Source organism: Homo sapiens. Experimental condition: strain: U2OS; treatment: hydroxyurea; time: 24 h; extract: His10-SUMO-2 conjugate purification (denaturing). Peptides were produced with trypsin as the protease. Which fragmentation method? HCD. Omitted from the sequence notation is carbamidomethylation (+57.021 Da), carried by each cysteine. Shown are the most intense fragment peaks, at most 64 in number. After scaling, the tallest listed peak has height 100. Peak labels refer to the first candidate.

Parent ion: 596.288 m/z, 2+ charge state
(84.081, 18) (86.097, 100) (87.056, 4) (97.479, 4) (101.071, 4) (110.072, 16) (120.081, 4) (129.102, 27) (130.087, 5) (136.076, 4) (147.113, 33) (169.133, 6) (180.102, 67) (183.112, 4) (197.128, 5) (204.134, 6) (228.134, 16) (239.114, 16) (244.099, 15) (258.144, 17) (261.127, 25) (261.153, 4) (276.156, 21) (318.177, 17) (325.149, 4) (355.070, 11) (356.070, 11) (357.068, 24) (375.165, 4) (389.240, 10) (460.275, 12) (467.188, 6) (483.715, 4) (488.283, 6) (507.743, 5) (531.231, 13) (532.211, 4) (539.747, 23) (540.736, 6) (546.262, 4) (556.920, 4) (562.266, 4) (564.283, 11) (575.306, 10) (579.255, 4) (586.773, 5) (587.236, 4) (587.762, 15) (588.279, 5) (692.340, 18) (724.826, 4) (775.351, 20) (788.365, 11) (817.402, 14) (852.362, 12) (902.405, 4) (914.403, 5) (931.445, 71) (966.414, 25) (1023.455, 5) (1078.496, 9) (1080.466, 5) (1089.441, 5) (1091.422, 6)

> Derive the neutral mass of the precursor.
Computed: 1190.561 Da. Method: (m/z − 1.00728) × 2.

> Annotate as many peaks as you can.
y1 at 147.11, y2 at 276.16, y3 at 389.24, y4 at 460.28, y5 at 575.31, y7 at 817.40, y8 at 931.45, y9 at 1078.50, y9^2 at 539.75, b2 at 261.13, b3 at 375.17, y1-H2O at 129.10, y1-NH3 at 130.09, y2-H2O at 258.14, y9-CH4SO^2 at 507.74, y9-NH3^2 at 531.23, b2-CH4SO at 197.13, Imm-K-NH3 at 84.08, Imm-L/I at 86.10, Imm-N at 87.06, Imm-Q at 101.07

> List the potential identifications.
1) IM[Oxidation]NNQDAIEK: 0.99

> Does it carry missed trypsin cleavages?
No missed sites.

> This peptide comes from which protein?
F-box only protein 11 (FBXO11, Q86XK2), residues 819 to 828.

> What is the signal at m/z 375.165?
That peak, m/z 375.165, is b3: the first 3 residues (IMN), charge 1+.